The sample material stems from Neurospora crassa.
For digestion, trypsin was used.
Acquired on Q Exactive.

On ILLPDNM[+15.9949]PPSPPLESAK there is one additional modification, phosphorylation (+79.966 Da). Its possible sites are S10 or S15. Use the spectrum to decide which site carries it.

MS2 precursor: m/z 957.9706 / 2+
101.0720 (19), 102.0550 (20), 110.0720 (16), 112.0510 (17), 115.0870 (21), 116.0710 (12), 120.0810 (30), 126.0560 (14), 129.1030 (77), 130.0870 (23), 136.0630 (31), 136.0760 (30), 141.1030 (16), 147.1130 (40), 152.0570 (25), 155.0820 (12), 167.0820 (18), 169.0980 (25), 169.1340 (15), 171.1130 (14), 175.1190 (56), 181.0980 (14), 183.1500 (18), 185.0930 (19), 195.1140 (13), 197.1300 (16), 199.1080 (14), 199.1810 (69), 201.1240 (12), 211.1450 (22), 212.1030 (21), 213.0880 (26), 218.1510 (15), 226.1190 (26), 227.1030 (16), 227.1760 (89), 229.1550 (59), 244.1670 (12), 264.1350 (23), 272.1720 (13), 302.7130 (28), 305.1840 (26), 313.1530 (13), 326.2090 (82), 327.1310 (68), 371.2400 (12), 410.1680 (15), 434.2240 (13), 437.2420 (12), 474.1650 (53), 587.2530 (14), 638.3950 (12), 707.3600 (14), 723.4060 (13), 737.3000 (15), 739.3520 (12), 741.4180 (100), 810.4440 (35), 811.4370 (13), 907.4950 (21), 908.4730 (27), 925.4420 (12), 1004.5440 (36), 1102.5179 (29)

There is a fit between y3 at 305.1840, y4 at 434.2240 and y7 at 741.4180 and S10, and none between y3 at 305.1840, y4 at 434.2240 and y7 at 741.4180 and S15. Result: site S10, ILLPDNM[+15.9949]PPS[+79.9663]PPLESAK.

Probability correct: 0.99
Explained peaks: 102.0550 -> immonium E | 129.1030 -> y1-H2O | 130.0870 -> y1-NH3 | 147.1130 -> y1 | 199.1810 -> a2 | 201.1240 -> y2-NH3 | 218.1510 -> y2 | 227.1760 -> b2 | 305.1840 -> y3 | 327.1310 -> int PDN | 434.2240 -> y4 | 437.2420 -> int PPLE | 474.1650 -> int PDNM[+15.9949] | 723.4060 -> y7-H2O | 739.3520 -> y14-H3PO4(2+) | 741.4180 -> y7 | 810.4440 -> y8-H3PO4 | 907.4950 -> y9-H3PO4 | 1004.5440 -> y10-H3PO4 | 1102.5179 -> y10